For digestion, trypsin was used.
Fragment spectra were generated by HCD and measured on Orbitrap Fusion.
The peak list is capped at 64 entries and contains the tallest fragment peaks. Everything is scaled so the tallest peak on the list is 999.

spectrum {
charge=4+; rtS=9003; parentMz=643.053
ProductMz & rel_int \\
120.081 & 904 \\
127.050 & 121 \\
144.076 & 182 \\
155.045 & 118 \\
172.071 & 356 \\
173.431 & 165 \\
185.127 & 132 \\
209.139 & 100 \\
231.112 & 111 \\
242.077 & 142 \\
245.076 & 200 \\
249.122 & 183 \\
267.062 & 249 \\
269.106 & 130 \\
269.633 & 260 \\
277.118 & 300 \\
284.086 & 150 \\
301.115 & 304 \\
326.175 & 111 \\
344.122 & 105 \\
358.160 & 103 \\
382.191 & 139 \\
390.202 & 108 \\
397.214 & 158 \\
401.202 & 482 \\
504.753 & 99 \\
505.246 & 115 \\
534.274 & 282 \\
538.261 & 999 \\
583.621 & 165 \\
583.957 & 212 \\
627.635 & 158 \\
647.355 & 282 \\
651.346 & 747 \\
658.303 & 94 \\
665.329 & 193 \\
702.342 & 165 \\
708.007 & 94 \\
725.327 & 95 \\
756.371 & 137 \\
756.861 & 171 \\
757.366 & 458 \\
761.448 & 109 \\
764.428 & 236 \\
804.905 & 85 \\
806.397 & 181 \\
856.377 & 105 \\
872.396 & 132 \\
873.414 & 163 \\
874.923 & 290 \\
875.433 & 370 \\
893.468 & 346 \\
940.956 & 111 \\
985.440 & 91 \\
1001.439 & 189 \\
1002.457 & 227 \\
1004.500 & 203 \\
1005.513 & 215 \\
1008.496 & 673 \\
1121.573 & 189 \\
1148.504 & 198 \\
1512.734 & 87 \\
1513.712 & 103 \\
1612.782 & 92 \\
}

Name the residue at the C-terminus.
Residue: arginine (R).

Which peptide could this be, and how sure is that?
NGEFELMHVDEFIDELLHSER(+10)
Probability correct: 99%

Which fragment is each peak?
| m/z | ion |
|---|---|
| 120.081 | imm. F |
| 144.076 | a2 |
| 155.045 | b2-NH3 |
| 172.071 | b2 |
| 185.127 | y1 |
| 245.076 | internal-DE |
| 249.122 | internal-EF-CO |
| 269.106 | internal-MH |
| 269.633 | y4++ |
| 277.118 | internal-EF |
| 284.086 | b3-NH3 |
| 301.115 | b3 |
| 326.175 | y5++ |
| 358.160 | internal-IDE |
| 382.191 | internal-LMH |
| 390.202 | internal-FEL |
| 401.202 | y3 |
| 504.753 | y8++ |
| 538.261 | y4 |
| 583.621 | y14+++ |
| 583.957 | y14+++ iso1 |
| 651.346 | y5 |
| 708.007 | y17+++ |
| 756.861 | y12++ |
| 764.428 | y6 |
| 806.397 | y13++ |
| 874.923 | y14++ |
| 875.433 | y14++ iso1 |
| 893.468 | y7 |
| 1008.496 | y8 |
| 1121.573 | y9 |
| 1512.734 | y12 |

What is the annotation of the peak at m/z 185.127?
Assignment for m/z 185.127: y1, i.e. the last residue (R), charge 1+.

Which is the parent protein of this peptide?
Pre-mRNA-splicing factor 38A (PRPF38A, Q8NAV1), residues 136 to 156.

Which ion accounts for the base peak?
The m/z 538.261 peak is y4, meaning the last 4 residues (HSER), charge 1+.